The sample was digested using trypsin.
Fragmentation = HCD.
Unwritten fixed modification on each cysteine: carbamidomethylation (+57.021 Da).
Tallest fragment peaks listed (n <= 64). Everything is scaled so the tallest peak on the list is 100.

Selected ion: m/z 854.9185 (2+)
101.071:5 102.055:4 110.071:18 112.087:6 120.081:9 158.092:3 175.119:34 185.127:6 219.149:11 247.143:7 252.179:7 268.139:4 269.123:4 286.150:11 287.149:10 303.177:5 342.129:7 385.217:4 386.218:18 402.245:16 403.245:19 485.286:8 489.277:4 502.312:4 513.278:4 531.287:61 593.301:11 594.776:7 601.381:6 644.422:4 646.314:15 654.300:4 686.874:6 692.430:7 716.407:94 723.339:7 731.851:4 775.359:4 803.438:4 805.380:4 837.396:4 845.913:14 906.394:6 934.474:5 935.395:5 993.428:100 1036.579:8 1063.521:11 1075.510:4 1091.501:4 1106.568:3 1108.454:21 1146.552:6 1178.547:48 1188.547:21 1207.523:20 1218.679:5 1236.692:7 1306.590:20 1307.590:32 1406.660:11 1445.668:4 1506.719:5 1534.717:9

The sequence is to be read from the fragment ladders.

The precursor, m/z 854.9185 with charge state 2+, has neutral mass 1707.822 Da.

The y series goes from the C-terminus, and its starting value is water plus a proton (19.018):
y1 175.119: +156.101 = R
y2 303.177: +128.058 = Q
y3 402.245: +99.068 = V
y4 531.287: +129.042 = E
y5 646.314: +115.027 = D
y6 775.359: +129.045 = E
y7 906.394: +131.035 = M
y8 993.428: +87.034 = S
y9 1108.454: +115.026 = D
y10 1207.523: +99.069 = V
y11 1306.590: +99.067 = V
The whole peptide (MH+) lies 402.24 above the last y ion, matching unidentified residues

The b-ion series, read from the N-terminus, with a start of 1.007 (one proton):
b2 247.143: +246.136 = a gap, perhaps F + V
b3 403.245: +156.102 = R
b4 502.312: +99.067 = V
b5 601.381: +99.069 = V
b6 716.407: +115.026 = D
b7 803.438: +87.031 = S
b8 934.474: +131.036 = M
b9 1063.521: +129.047 = E
b10 1178.547: +115.026 = D
b11 1307.590: +129.043 = E
b12 1406.660: +99.070 = V
b13 1534.717: +128.057 = Q
Last b ion to whole peptide (MH+, less water): 156.10 = R

These steps get as far as {246.136}RVVDSMEDEVQR, leaving the gaps open.

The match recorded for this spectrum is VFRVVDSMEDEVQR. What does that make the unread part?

246.136 Da is VF, whose residues add up to 246.137.
Peptide mass: 1707.825 Da (calculated).

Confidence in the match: 99%
Ions assigned:
ion	m/z
imm Q	101.071
imm E	102.055
imm R-NH3	112.087
imm F	120.081
y1-NH3	158.092
y1	175.119
a2	219.149
b2	247.143
y2-NH3	286.150
y2	303.177
y3-NH3	385.217
b3-NH3	386.218
y3	402.245
b3	403.245
b4-NH3	485.286
b4	502.312
y4-H2O	513.278
y4	531.287
b5	601.381
y5	646.314
b11^2	654.300
b6	716.407
y12-NH3^2	723.339
y12^2	731.851
y6	775.359
b7	803.438
y13^2	805.380
precursor-H2O^2	845.913
y7	906.394
b8	934.474
y8	993.428
b9	1063.521
y9	1108.454
b10	1178.547
y10	1207.523
y11	1306.590
b11	1307.590
b12	1406.660
y12-NH3	1445.668
a13	1506.719
b13	1534.717
Probably co-isolated: VPREQIVVDLSHPGVSEDDQVSR (3+, m/z 854.44): y4 489.277, b9 1036.579, y11 1188.547, b11 1236.692